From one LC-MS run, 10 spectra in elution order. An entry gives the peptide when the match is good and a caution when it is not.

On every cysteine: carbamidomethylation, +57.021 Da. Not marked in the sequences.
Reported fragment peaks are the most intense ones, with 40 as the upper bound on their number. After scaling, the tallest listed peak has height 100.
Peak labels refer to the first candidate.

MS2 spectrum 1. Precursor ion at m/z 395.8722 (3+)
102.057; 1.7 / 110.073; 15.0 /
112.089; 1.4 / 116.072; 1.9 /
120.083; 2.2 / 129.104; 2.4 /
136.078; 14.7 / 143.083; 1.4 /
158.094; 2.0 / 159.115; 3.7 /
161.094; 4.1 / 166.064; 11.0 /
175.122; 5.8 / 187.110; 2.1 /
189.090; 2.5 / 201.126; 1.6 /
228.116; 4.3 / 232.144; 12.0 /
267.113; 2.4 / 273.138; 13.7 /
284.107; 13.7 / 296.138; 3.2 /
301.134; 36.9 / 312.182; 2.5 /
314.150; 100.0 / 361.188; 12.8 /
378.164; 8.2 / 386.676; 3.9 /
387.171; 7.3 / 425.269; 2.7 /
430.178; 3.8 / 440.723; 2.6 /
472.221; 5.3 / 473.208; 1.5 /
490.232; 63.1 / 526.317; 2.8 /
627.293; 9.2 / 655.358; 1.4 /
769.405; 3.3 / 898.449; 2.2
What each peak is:
y1 175.122
y2 312.182
y3 425.269
y4 526.317
y5 655.358
y6 769.405
y7 898.449
b2 189.090
y1-NH3 158.094
y7-H2O++ 440.723
a2 161.094
imm. E 102.057
imm. H 110.073
imm. R-NH3 112.089
Hits: {"TSVENETLHR": "highly likely"}
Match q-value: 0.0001
Measured neutral mass: 1184.595 Da

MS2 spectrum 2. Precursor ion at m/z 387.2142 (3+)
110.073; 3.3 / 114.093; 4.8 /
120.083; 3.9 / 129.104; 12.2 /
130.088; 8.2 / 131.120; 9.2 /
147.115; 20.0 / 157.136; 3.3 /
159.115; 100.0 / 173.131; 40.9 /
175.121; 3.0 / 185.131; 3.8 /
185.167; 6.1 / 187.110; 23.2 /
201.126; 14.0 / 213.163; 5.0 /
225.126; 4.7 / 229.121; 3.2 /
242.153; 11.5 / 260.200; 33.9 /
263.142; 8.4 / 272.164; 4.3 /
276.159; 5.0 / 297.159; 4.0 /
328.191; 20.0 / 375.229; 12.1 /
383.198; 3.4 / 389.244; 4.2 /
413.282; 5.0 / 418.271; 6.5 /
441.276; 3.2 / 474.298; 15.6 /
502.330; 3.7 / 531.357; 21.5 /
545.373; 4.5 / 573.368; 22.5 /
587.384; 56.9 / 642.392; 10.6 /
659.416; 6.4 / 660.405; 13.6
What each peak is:
y1 147.115
y2 260.200
y1-H2O 129.104
y1-NH3 130.088
imm. H 110.073
imm. F 120.083
Hits: {"VNLDHSFSIK": "about even", "DEAWRLIEK": "less likely"}
Different peptides fit this precursor.
Measured neutral mass: 1158.621 Da

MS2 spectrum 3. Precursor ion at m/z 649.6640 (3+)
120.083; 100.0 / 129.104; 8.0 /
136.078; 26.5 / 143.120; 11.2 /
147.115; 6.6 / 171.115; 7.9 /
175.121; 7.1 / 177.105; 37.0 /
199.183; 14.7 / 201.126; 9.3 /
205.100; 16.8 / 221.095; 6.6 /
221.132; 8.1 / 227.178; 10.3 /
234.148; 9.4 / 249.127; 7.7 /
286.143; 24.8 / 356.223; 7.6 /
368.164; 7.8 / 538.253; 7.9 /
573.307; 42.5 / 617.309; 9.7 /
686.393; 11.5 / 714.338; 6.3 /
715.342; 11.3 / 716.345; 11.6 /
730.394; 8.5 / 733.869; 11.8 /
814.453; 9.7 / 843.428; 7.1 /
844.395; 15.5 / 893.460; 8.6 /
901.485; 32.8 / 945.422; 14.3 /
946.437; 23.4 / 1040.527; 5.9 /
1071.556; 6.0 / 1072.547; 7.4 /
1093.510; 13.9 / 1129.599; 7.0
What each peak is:
y1 147.115
y13++ 733.869
b2 221.095
b3 368.164
b15++ 844.395
y1-H2O 129.104
y4-NH3++ 201.126
y10-H2O 1071.556
y10-NH3 1072.547
imm. F 120.083
imm. Y 136.078
Hits: {"YGFIYVDKDNEGQGTLK": "highly likely"}
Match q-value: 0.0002
Measured neutral mass: 1945.970 Da
Probably co-isolated: GIDISQIPATER (2+, m/z 650.36): b2 171.115, y1 175.121, b3 286.143, y5 573.307, y6 686.393, y7 814.453, y8 901.485, y10 1129.599

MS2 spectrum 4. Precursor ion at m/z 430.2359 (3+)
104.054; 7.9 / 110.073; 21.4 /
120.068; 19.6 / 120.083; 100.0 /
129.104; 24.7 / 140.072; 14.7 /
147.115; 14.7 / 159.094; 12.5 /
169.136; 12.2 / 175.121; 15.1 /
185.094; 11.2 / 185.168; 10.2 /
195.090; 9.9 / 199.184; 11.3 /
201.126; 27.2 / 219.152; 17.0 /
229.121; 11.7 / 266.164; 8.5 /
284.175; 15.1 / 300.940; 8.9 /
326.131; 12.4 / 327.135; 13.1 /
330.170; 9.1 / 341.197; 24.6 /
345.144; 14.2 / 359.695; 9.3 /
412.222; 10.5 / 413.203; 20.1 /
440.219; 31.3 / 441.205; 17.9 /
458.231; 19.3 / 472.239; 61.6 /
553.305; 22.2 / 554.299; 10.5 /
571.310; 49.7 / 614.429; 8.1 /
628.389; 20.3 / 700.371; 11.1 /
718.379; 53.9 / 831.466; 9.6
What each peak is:
y1 147.115
y2 284.175
y3 341.197
y4 472.239
y6++ 359.695
y7 831.466
b3 345.144
b4 458.231
b5 571.310
b6 718.379
y1-H2O 129.104
y2-H2O 266.164
b3-H2O 327.135
b4-H2O 440.219
b4-NH3 441.205
b5-H2O 553.305
b6-H2O 700.371
internal-GH 195.090
internal-DL-CO 201.126
internal-DL 229.121
internal-MGH 326.131
internal-TDL 330.170
imm. M 104.054
imm. H 110.073
imm. F 120.083
Hits: {"QTDLIFVMGHK": "almost certain"}
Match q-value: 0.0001
Measured neutral mass: 1287.686 Da

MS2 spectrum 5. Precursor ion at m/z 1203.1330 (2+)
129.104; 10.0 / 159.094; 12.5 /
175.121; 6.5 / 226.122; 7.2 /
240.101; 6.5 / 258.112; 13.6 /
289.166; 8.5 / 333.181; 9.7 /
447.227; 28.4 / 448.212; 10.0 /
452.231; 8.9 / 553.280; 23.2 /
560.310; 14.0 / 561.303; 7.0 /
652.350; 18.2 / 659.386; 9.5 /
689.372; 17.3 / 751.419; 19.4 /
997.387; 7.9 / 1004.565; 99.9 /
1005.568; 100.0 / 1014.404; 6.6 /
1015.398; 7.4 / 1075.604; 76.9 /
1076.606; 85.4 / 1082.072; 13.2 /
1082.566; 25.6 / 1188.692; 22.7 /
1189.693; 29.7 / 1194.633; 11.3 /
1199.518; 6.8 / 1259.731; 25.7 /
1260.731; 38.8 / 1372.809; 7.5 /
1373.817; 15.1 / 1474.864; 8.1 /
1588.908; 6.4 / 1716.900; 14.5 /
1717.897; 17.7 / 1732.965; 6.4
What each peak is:
y3 333.181
y4 447.227
y5 560.310
y6 659.386
y16 1716.900
y20++ 1082.072
b6 689.372
y1-H2O 129.104
b2-NH3 226.122
p-NH3++ 1194.633
y20++ 13C 1082.566
y16 13C 1717.897
Hits: {"NKPTFTPNVDTGDFVIVINADK": "about even"}
Measured neutral mass: 2404.251 Da
Probably co-isolated: EQWNDGSNTLAIAPGVVVTYNR (2+, m/z 1202.62): y1 175.121, b2 258.112, y2 289.166, y3 452.231, y4 553.280, y5 652.350, y6 751.419, y9 1004.565, y10 1075.604, y11 1188.692, y12 1259.731, y13 1372.809

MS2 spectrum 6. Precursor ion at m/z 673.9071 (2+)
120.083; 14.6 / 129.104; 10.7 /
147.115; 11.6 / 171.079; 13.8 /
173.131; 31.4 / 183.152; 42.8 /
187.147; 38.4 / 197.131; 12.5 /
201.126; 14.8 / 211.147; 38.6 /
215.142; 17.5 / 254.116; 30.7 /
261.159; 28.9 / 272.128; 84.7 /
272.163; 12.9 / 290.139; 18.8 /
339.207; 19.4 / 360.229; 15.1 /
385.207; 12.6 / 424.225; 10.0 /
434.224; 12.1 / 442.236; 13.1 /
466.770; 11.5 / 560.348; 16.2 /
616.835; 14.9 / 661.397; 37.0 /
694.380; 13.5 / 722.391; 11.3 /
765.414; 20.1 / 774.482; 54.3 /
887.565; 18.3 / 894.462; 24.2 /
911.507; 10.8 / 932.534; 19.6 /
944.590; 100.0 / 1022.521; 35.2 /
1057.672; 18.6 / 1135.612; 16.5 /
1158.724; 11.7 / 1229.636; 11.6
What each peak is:
y1 147.115
y2 261.159
y3 360.229
y5 560.348
y6 661.397
y7 774.482
y8 887.565
y9 944.590
y10 1057.672
y11 1158.724
b3 290.139
y1-H2O 129.104
b2-H2O 171.079
b3-H2O 272.128
b5-H2O 442.236
internal-SL-CO 173.131
internal-TI-CO 187.147
internal-TI-H2O 197.131
internal-SL 201.126
internal-TI 215.142
internal-TIG 272.163
Hits: {"STTIGIITSLVNK": "almost certain"}
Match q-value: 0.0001
Measured neutral mass: 1345.800 Da

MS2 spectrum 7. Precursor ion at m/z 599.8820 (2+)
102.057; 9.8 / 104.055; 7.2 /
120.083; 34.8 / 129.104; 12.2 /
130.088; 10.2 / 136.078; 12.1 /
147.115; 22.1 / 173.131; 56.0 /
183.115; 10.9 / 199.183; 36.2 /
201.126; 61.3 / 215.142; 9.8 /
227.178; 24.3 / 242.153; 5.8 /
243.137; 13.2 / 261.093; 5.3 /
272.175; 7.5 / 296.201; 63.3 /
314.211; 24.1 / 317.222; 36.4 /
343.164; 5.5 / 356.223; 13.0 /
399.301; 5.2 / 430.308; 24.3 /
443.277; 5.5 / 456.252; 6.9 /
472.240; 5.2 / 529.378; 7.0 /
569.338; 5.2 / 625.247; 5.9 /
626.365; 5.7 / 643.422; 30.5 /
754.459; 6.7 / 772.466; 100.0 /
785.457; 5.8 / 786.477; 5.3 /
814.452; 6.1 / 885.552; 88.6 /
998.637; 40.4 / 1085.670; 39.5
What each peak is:
y1 147.115
y3 317.222
y4 430.308
y5 529.378
y6 643.422
y7 772.466
y8 885.552
y8++ 443.277
y9 998.637
y10 1085.670
b2 201.126
b3 314.211
y1-H2O 129.104
y1-NH3 130.088
y7-H2O 754.459
b2-H2O 183.115
b3-H2O 296.201
a2 173.131
internal-LL-CO 199.183
internal-LE-CO 215.142
internal-LL 227.178
internal-LE 243.137
internal-ENV 343.164
internal-LLE 356.223
internal-LENV 456.252
imm. E 102.057
Hits: {"LSLLENVIGIK": "almost certain"}
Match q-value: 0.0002
Measured neutral mass: 1197.749 Da

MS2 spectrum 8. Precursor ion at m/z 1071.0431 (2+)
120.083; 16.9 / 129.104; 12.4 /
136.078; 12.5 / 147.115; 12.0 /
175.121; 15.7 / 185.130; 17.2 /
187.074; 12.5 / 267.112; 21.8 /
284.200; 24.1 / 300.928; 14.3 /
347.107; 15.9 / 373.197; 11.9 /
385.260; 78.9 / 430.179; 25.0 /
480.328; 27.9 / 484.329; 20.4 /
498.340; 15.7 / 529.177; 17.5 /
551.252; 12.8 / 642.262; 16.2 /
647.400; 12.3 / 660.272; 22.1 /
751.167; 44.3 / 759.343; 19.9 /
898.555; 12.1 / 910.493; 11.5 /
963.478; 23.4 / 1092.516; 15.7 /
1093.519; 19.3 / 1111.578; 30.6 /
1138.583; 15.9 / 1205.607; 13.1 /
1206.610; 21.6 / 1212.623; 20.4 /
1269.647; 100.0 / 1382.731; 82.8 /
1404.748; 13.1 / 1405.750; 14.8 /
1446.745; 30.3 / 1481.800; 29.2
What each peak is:
y1 175.121
y3 385.260
y4 484.329
y5 647.400
y9 1111.578
y10 1212.623
y11 1269.647
y12 1382.731
y13 1481.800
b6 660.272
b7 759.343
b5-H2O 529.177
b6-H2O 642.262
internal-GE 187.074
internal-GEC 347.107
internal-CLV 373.197
imm. F 120.083
imm. Y 136.078
Hits: {"EAGECLVLGTGEFMYVPLR": "almost certain"}
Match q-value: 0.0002
Measured neutral mass: 2140.072 Da

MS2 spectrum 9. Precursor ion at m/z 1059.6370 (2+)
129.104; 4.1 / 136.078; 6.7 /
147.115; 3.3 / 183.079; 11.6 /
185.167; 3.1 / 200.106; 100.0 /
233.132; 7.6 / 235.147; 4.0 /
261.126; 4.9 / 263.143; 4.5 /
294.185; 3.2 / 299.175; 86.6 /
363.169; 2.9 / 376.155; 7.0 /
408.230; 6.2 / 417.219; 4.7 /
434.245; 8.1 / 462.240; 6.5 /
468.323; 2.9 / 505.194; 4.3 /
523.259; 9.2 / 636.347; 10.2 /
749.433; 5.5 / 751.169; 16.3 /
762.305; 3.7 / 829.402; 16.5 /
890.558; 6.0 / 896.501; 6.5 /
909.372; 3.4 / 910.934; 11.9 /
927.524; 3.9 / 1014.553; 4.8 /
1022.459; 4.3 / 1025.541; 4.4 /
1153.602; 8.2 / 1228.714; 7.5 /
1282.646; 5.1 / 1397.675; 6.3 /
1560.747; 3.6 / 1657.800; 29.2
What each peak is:
y1 147.115
y12 1228.714
b5 468.323
b9 890.558
y2-NH3 261.126
Hits: {"LGVVVVSHVPAIAEGVVTLMK": "about even"}
Measured neutral mass: 2117.259 Da

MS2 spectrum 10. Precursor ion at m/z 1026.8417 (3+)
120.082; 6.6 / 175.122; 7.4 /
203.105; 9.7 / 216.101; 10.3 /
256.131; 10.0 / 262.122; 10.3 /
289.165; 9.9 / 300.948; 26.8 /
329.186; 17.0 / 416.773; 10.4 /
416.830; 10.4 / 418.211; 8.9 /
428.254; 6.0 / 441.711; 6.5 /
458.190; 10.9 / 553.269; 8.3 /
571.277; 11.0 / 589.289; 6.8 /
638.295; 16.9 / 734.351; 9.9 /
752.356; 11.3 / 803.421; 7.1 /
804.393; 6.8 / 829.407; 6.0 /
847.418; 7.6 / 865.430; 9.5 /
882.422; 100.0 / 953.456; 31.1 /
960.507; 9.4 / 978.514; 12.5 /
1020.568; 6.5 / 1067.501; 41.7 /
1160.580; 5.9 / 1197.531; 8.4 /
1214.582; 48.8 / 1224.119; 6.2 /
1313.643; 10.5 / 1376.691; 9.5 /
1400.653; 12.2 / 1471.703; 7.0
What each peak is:
y1 175.122
y2 289.165
y3 418.211
y5 638.295
y7 882.422
y7++ 441.711
y8 953.456
y9 1067.501
y10 1214.582
y11 1313.643
y12 1400.653
y13 1471.703
b2 203.105
b6 589.289
b7 752.356
b8 865.430
b9 978.514
y10-NH3 1197.531
b3-H2O 256.131
b5-H2O 458.190
b6-H2O 571.277
b7-H2O 734.351
b8-H2O 847.418
b9-H2O 960.507
internal-FN 262.122
internal-AASV 329.186
imm. F 120.082
Hits: {"TTASDIYLLLDESNAASVFNAPFGYENR": "almost certain"}
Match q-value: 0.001
Measured neutral mass: 3077.503 Da

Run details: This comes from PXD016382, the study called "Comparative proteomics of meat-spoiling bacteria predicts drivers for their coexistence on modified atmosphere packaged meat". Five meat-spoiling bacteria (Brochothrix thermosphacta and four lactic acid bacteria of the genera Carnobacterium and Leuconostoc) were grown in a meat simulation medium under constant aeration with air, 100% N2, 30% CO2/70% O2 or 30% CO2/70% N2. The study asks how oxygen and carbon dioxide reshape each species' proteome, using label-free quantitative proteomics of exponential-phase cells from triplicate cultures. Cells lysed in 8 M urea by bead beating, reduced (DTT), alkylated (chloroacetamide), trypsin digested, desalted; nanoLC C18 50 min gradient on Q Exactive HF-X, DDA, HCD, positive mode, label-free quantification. Sample conditions: material: bacterial cells; medium: meat simulation medium; time: exponential growth phase. The digestion used trypsin. Run on Q Exactive HF-X, fragmented with HCD.